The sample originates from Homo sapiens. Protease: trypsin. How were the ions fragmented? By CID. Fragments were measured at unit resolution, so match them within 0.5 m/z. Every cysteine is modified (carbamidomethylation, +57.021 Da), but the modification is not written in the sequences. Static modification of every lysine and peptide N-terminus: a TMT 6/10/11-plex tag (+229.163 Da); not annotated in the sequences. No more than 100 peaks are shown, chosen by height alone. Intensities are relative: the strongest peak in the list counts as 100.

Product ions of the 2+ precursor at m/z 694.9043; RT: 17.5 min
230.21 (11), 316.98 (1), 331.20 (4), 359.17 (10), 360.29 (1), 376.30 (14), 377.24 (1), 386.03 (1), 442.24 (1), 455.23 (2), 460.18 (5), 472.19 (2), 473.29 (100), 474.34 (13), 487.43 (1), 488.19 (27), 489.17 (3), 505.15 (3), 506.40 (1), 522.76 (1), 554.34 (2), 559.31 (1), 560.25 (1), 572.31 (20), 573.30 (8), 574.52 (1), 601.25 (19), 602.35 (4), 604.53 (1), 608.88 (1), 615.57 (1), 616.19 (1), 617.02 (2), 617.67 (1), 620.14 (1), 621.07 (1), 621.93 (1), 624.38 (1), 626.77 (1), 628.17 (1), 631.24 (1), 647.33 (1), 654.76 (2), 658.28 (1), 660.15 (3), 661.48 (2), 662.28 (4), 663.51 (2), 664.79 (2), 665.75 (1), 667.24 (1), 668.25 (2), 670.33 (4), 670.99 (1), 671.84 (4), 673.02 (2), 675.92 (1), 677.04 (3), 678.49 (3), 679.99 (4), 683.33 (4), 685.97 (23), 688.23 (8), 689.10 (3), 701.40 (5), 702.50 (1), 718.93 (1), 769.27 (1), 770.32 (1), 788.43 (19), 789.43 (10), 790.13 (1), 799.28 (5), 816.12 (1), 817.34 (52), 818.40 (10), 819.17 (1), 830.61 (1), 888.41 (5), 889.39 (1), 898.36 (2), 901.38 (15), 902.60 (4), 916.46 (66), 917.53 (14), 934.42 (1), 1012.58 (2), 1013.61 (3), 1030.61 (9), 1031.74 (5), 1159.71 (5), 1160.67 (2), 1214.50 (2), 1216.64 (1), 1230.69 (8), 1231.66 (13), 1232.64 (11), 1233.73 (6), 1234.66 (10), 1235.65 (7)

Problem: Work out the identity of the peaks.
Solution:
ion	m/z
y1 +K	376.30
y2 +P	473.29
y3 +V	572.31
y4 +E	701.40
y5 +S	788.43
y6 +L	901.38
y7 +E	1030.61
b1 +E	359.17
b2 +E	488.19
b3 +L	601.25
b4 +S	688.23
b5 +E	817.34
b6 +V	916.46
y4-H2O	683.33
b4-H2O	670.33
b5-H2O	799.28
a1	331.20
a2	460.18
a6	888.41
precursor-H2O++	685.97
b1 M+1	360.29
y1 M+1	377.24
y2 M+1	474.34
b2 M+1	489.17
b3 M+1	602.35
b4 M+1	689.10
y4 M+1	702.50
y5 M+1	789.43
b5 M+1	818.40
b6 M+1	917.53
y7 M+1	1031.74

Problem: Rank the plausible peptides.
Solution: EELSEVPK
Conf.: firm

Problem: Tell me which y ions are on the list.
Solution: y1, y2, y3, y4, y5, y6 and y7.

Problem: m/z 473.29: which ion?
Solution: You are looking at y2 at m/z 473.29, which corresponds to the last 2 residues (PK), charge 1+.

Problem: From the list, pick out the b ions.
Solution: b1, b2, b3, b4, b5 and b6.